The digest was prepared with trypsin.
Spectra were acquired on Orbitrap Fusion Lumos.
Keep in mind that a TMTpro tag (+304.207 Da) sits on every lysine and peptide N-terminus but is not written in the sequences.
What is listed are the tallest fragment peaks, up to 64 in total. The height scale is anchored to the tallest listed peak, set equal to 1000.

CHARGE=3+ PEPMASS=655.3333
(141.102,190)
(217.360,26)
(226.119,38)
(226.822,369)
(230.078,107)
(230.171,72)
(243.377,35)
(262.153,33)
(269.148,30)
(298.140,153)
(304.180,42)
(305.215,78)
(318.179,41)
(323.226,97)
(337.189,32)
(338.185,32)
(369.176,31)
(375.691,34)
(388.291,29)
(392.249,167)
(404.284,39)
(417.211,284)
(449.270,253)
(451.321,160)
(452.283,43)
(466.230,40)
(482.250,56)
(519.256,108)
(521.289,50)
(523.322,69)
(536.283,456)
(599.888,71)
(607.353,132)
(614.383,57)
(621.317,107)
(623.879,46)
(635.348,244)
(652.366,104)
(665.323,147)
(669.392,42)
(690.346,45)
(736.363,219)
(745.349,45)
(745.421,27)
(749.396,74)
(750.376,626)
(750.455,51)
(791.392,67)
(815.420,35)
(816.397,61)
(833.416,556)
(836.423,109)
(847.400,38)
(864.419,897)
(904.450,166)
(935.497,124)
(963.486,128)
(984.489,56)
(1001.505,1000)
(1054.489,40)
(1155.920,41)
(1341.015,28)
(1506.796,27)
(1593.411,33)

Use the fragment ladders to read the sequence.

A precursor at m/z 655.3333 with charge 3+ means a neutral mass of 1962.978 Da.

In the y series, reading runs from the C-terminus and begins at water plus a proton (19.018):
y2 338.185: +319.167 = a gap that may be R + Y (this step gives no order)
y4 536.283: +198.098 = a gap that may be P + T (this step gives no order)
y5 665.323: +129.040 = E
y6 736.363: +71.040 = A
y7 833.416: +97.053 = P
y8 904.450: +71.034 = A
y9 1001.505: +97.055 = P
What is left from the last y ion to MH+: 962.48 = a stretch of undetermined residues

Reading from the N-terminal end, the b series starts at a proton (1.007):
b1 392.249: +391.242 = S with the terminal +304.21
b2 449.270: +57.021 = G
b3 635.348: +186.078 = W
b4 750.376: +115.028 = D
b5 864.419: +114.043 = N
b6 963.486: +99.067 = V

Partial sequence: SGWDNVPAPAE{198.098}{319.167}.

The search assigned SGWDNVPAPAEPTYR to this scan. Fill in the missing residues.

PT accounts for the 198.098 gap (calc. 198.100).
YR accounts for the 319.167 gap (calc. 319.164).
Whole peptide: calculated 1962.976 Da, measured 1962.978.

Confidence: 0.99
Interpreted peaks:
int(DN): 230.08
int(PAE): 298.14
intact tag: 305.22
int(PAPA): 337.19
y2: 338.19
int(APAE): 369.18
b1: 392.25
y7++: 417.21
b2: 449.27
int(PAPAE): 466.23
y4-NH3: 519.26
y4: 536.28
a3: 607.35
b3: 635.35
y5: 665.32
y6: 736.36
b4: 750.38
y7-NH3: 816.40
y7: 833.42
a5: 836.42
b5: 864.42
y8: 904.45
a6: 935.50
b6: 963.49
y9: 1001.51